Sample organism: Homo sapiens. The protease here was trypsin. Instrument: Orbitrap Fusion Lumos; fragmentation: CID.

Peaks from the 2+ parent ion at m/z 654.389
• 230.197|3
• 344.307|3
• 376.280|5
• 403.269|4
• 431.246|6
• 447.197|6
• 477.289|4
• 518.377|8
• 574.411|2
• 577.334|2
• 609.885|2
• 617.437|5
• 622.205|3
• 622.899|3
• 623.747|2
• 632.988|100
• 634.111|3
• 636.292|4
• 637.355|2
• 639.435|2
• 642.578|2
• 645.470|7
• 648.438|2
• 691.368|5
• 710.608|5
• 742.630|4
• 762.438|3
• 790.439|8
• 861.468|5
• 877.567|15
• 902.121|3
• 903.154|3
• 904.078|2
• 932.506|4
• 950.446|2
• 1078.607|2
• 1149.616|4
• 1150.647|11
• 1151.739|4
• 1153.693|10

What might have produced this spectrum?
[TMT6plex]-GGSPYVAAK[TMT6plex] - 0.99

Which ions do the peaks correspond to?
877.567 -> y6, 790.439 -> b6, 431.246 -> b3, 376.280 -> y1, 861.468 -> b7, 691.368 -> b5, 617.437 -> y4, 932.506 -> b8, 403.269 -> a3, 762.438 -> a6

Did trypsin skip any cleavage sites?
Count: 0.

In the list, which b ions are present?
b3, b5, b6, b7 and b8.

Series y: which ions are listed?
y1, y4 and y6.